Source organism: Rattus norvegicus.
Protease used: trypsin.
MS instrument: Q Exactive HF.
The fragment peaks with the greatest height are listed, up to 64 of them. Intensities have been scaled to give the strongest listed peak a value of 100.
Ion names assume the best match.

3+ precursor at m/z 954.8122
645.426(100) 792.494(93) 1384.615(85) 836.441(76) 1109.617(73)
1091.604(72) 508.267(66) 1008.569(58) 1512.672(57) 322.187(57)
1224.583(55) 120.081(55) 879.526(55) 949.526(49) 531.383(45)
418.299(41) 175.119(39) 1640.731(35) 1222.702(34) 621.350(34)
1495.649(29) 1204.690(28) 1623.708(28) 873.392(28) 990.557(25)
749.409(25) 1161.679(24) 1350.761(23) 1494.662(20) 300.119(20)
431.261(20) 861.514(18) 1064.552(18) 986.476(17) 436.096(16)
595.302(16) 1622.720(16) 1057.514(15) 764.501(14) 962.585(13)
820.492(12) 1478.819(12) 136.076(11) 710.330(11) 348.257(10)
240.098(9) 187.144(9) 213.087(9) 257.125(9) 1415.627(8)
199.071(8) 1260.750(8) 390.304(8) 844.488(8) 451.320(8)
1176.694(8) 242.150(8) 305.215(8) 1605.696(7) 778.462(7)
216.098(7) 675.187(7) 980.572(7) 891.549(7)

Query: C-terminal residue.
Arginine (R)

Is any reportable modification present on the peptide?
Yes (a TMTpro tag on the N-terminus, carbamidomethylation on C11 and carbamidomethylation on C12).

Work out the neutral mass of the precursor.
With 1.00728 as the proton mass, (m/z − 1.00728) × 3 = 2861.415 Da.

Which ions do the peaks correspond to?
175.119  y1 +R
322.187  y2 +F
508.267  y3 +W
621.350  y4 +L
749.409  y5 +Q
836.441  y6 +S
949.526  y7 +L
1064.552  y8 +D
1224.583  y9 +C[Carbamidomethyl]
1384.615  y10 +C[Carbamidomethyl]
1512.672  y11 +Q
1640.731  y12 +Q
418.299  b1 +[TMTpro]-L
531.383  b2 +I
645.426  b3 +N
792.494  b4 +F
879.526  b5 +S
1008.569  b6 +E
1109.617  b7 +T
1222.702  b8 +L
1350.761  b9 +Q
1478.819  b10 +Q
1494.662  y11-H2O
1495.649  y11-NH3
1622.720  y12-H2O
1623.708  y12-NH3
861.514  b5-H2O
990.557  b6-H2O
1091.604  b7-H2O
1204.690  b8-H2O
390.304  a1
764.501  a4
980.572  a6
216.098  internal SQ
242.150  internal LQ
257.125  internal QQ
436.096  internal C[Carbamidomethyl]C[Carbamidomethyl]D
120.081  Imm-F
305.215  tag ion

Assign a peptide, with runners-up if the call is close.
1) [TMTpro]-LINFSETLQQC[Carbamidomethyl]C[Carbamidomethyl]DLSQLWFR: 99%

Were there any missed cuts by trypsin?
No, none.

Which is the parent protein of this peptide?
Cytoplasmic FMR1-interacting protein (Cyfip1, A0ABK0LKV3), residues 612 to 631; it is shared, with other genes numbering 1.

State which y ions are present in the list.
y1, y2, y3, y4, y5, y6, y7, y8, y9, y10, y11 and y12.